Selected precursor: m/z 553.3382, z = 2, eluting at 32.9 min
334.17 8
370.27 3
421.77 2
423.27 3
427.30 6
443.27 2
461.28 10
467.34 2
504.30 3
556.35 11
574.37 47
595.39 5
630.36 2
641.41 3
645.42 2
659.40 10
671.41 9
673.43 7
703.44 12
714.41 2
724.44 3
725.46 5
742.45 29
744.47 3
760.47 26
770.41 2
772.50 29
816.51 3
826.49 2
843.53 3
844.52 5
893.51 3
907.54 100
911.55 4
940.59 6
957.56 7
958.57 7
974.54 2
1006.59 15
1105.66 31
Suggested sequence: VVFGKKLPAF
Estimated confidence: 0.99
Modifications: none; Chemical formula: C56H88N12O11; Calculated monoisotopic mass: 1104.6696 Da; Mass error: -7.0 ppm; Source protein: E3 ubiquitin-protein ligase ZNF598 (ZNF598, Q86UK7); Location: 75-84; Species: Homo sapiens; Order not fixed by the main ion series: P8-A9
Peak annotations: 334.17 (y3), 370.27 (int. KKL), 427.30 (int. GKKL), 461.28 (int. FGKK), 641.41 (b6-H2O), 659.40 (b6), 703.44 (y6), 760.47 (y7), 772.50 (b7), 907.54 (y8), 940.59 (b9), 1006.59 (y9), 1105.66 (precursor)

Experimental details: Biological source: Homo sapiens. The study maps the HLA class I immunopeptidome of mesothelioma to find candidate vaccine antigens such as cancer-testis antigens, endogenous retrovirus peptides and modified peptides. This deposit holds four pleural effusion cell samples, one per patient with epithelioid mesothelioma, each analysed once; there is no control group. Experimental condition: material: pleural effusion cells; clinical group: epithelioid malignant pleural mesothelioma; extract: HLA class I peptides (W6/32 immunoprecipitation). No digest: the peptides were measured without adding a protease. For these measurements the instrument was Bruker Daltonics timsTOF series.